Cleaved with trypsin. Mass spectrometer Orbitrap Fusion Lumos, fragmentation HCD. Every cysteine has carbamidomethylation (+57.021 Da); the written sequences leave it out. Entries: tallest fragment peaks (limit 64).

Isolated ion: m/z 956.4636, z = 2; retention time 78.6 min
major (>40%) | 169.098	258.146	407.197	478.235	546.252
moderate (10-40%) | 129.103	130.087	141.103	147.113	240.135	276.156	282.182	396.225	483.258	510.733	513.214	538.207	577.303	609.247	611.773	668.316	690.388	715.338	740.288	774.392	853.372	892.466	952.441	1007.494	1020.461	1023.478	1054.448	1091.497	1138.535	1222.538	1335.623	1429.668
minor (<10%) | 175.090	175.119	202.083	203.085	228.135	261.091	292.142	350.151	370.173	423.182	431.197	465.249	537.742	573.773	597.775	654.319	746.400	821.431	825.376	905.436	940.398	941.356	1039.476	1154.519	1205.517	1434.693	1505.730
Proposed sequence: PAINSPGHMDAMLVAMEK
Conf.: almost certain
Competing matches: n/a
Molecular formula: C81H134N22O25S3 | Share of listed intensity explained: 80% | Termini: one end was not made by the enzyme
Assigned peaks: 147.113 (y1) | 276.156 (y2) | 407.197 (y3) | 478.235 (y4) | 577.303 (y5) | 690.388 (y6) | 821.431 (y7) | 892.466 (y8) | 1007.494 (y9) | 1138.535 (y10) | 1429.668 (y13) | 715.338 (y13++) | 169.098 (b2) | 282.182 (b3) | 396.225 (b4) | 483.258 (b5) | 774.392 (b8) | 905.436 (b9) | 1020.461 (b10) | 510.733 (b10++) | 1091.497 (b11) | 546.252 (b11++) | 1222.538 (b12) | 611.773 (b12++) | 1335.623 (b13) | 668.316 (b13++) | 1434.693 (b14) | 1505.730 (b15) | 129.103 (y1-H2O) | 130.087 (y1-NH3) | 258.146 (y2-H2O) | 465.249 (b5-H2O) | 537.742 (b11-NH3++) | 1205.517 (b12-NH3) | 141.103 (a2) | 746.400 (a8) | 175.090 (internal-AM-CO) | 202.083 (internal-NS) | 203.085 (internal-AM) | 228.135 (internal-IN) | 261.091 (internal-ME) | 292.142 (internal-PGH) | 423.182 (internal-PGHM) | 431.197 (internal-DAML) | 538.207 (internal-PGHMD) | 609.247 (internal-PGHMDA)